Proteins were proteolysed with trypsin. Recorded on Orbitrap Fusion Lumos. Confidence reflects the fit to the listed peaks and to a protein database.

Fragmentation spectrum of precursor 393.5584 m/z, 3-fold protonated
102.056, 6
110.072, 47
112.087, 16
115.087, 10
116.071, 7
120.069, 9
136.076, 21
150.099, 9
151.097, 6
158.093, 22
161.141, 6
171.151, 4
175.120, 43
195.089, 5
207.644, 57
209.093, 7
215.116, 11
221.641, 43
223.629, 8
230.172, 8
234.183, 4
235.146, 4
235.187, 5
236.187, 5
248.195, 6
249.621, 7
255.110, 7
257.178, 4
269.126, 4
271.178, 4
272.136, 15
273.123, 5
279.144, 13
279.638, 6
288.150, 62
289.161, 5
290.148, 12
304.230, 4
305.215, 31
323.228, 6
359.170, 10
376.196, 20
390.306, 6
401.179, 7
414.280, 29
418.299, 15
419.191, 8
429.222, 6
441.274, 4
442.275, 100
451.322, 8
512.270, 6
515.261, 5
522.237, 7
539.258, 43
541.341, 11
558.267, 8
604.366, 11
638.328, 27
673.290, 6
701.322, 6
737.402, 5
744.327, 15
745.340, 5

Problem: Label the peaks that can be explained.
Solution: 110.072: imm H, 112.087: imm R-NH3, 136.076: imm Y, 158.093: y1-NH3, 175.120: y1, 215.116: y2-NH3, 221.641: b1(2+), 271.178: b2(2+), 272.136: y3-NH3, 289.161: y3, 305.215: tag ion, 359.170: y4-NH3, 376.196: y4, 414.280: a1, 442.275: b1, 522.237: y5-NH3, 539.258: y5, 541.341: b2, 638.328: y6, 737.402: y7

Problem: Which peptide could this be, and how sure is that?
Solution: (+304.21)-HVVYSGGR
Confidence in the match: 99%

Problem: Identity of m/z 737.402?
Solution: The ion y7 gives the peak at m/z 737.402; it corresponds to the last 7 residues (VVYSGGR), charge 1+.